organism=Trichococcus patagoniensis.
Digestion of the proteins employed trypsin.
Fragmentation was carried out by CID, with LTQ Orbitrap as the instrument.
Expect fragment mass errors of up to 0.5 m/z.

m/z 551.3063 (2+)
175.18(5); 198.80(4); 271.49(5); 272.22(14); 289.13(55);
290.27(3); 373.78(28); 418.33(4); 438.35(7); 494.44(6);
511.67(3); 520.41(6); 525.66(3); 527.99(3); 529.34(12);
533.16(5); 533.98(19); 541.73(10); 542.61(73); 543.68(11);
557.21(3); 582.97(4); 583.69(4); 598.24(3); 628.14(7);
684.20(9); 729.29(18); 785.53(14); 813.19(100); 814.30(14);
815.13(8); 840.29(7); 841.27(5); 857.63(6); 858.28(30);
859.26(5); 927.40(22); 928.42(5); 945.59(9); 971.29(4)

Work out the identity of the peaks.
y1+ = 175.18 | y2+ = 289.13 | y3+ = 418.33 | y6++ = 373.78 | y7++ = 438.35 | b5+ = 527.99 | b6+ = 684.20 | b7+ = 813.19 | b8+ = 927.40 | y4-NH3+ = 557.21 | y5-NH3+ = 628.14 | y6-NH3+ = 729.29 | y7-NH3+ = 858.28 | y8-NH3+ = 971.29 | precursor-H2O++ = 542.61 | b7+ isotope = 814.30 | y7-NH3+ isotope = 859.26 | b8+ isotope = 928.42

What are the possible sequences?
LLETARENR [secure, 99%]

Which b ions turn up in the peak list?
b5, b6, b7 and b8.

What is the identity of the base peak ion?
Ion b7+ is the peak at m/z 813.19: the first 7 residues (LLETARE), charge 1+.

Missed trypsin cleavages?
Missed after R6; count 1.